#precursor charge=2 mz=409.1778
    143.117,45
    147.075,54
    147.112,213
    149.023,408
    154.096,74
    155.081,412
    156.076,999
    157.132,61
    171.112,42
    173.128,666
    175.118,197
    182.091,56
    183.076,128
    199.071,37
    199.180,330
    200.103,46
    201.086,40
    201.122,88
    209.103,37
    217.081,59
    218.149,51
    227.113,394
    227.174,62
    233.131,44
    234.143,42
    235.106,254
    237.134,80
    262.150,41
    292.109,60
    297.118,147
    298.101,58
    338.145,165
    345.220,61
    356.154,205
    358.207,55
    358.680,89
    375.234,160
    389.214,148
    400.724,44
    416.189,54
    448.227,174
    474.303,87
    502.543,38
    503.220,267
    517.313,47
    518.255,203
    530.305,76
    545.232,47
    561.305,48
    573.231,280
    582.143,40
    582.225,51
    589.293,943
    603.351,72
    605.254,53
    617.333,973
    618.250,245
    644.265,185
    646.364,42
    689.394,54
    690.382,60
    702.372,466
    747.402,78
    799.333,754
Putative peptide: QADFEAH, 99%
Mods: none
Molecular formula: C35H48N10O13
Monoisotopic mass: 816.3402 Da
Error: +1.0 ppm
Bond coverage: 5 of 6
Specificity: one end was not made by the enzyme
Order not fixed by the main ion series: Q1-A2
Peaks accounted for: 156.08 y1, 182.09 b2-H2O, 183.08 b2-NH3, 200.10 b2, 209.10 y2-H2O, 227.11 y2, 297.12 b3-H2O, 298.10 b3-NH3, 338.15 y3-H2O, 356.15 y3, 503.22 y4, 573.23 b5-H2O, 618.25 y5, 644.27 b6-H2O

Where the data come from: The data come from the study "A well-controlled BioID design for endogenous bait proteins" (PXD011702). The sample material stems from Homo sapiens. Sample conditions: strain: HCT116; material: cells; treatment: doxorubicin and biotin; dose: doxorubicin 1 µM; biotin 50 µM; time: 24 h; medium: McCoy's 5A with dialyzed FBS; extract: streptavidin enrichment of biotinylated proteins. Proteins were subjected to digestion with trypsin. Recorded on Q Exactive. Fragments with a clear isotope pattern were recalculated as singly charged ions.